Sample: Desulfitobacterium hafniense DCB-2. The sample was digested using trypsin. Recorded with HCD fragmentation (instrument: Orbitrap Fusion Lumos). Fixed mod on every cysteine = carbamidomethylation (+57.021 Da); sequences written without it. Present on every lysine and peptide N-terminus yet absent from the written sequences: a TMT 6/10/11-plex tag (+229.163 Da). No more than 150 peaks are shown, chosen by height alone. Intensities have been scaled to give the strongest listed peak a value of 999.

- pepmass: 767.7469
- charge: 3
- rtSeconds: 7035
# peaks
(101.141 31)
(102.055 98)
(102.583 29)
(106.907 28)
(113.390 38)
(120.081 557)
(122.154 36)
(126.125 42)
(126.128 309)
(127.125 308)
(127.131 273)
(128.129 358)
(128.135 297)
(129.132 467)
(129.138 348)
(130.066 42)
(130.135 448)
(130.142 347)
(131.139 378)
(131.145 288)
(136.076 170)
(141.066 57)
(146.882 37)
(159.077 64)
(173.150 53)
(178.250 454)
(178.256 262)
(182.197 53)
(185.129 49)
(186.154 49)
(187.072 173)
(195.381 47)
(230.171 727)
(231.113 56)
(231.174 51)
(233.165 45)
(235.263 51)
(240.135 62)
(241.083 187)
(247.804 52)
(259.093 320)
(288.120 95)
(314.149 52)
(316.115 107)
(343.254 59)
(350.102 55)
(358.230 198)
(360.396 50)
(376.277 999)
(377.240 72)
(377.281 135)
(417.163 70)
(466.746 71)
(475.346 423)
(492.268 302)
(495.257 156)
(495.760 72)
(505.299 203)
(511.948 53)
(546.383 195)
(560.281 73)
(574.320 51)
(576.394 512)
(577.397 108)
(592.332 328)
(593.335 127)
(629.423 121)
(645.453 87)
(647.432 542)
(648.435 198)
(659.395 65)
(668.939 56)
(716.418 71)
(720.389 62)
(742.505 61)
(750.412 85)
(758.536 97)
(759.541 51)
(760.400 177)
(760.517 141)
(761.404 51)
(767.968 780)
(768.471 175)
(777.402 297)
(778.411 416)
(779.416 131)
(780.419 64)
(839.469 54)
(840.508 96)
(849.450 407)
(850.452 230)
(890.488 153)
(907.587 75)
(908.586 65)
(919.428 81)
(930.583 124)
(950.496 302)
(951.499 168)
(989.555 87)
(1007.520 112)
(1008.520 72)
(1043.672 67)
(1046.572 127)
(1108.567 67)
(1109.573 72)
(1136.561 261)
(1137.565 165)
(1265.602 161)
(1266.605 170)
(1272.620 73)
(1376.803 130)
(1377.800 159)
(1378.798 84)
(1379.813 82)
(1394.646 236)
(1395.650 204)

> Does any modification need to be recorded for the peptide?
No modification to report.

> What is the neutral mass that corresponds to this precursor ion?
(m/z − 1.00728) × 3 = 2300.219 Da.

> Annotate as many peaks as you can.
m/z 376.28: y1 +K
m/z 475.35: y2 +V
m/z 576.39: y3 +T
m/z 647.43: y4 +A
m/z 760.52: y5 +L
m/z 907.59: y6 +F
m/z 358.23: b1 +Q
m/z 505.30: b2 +F
m/z 592.33: b3 +S
m/z 778.41: b4 +W
m/z 849.45: b5 +A
m/z 950.50: b6 +T
m/z 1007.52: b7 +G
m/z 1136.56: b8 +E
m/z 1265.60: b9 +E
m/z 1394.65: b10 +E
m/z 629.42: y4-H2O
m/z 742.51: y5-H2O
m/z 574.32: b3-H2O
m/z 760.40: b4-H2O
m/z 750.41: a4
m/z 1108.57: a8
m/z 141.07: internal TG-H2O
m/z 159.08: internal TG
m/z 185.13: internal LA
m/z 187.07: internal GE
m/z 241.08: internal EE-H2O
m/z 259.09: internal EE
m/z 288.12: internal TGE
m/z 316.12: internal GEE
m/z 417.16: internal TGEE
m/z 102.06: immonium E
m/z 120.08: immonium F
m/z 230.17: whole tag
m/z 126.13: reporter
m/z 126.13: reporter
m/z 127.13: reporter
m/z 127.13: reporter
m/z 128.13: reporter
m/z 128.14: reporter
m/z 129.13: reporter
m/z 129.14: reporter
m/z 130.14: reporter
m/z 130.14: reporter
m/z 131.14: reporter
m/z 131.15: reporter
m/z 231.17: whole tag isotope
m/z 377.28: y1 isotope
m/z 577.40: y3 isotope
m/z 593.34: b3 isotope
m/z 648.44: y4 isotope
m/z 761.40: b4-H2O isotope
m/z 779.42: b4 isotope
m/z 780.42: b4 2nd isotope
m/z 850.45: b5 isotope
m/z 908.59: y6 isotope
m/z 951.50: b6 isotope
m/z 1008.52: b7 isotope
m/z 1109.57: a8 isotope
m/z 1137.57: b8 isotope
m/z 1266.61: b9 isotope
m/z 1395.65: b10 isotope

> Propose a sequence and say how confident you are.
1. QFSWATGEEEFLATVK, 99%
Another precursor seems to contribute: FDIGDIVGIK (2+, m/z 767.97): b2 492.27, y3 546.38, y4 645.45, y5 758.54, b5 777.40, b6 890.49, y7 930.58, b7 989.56, y8 1043.67, b8 1046.57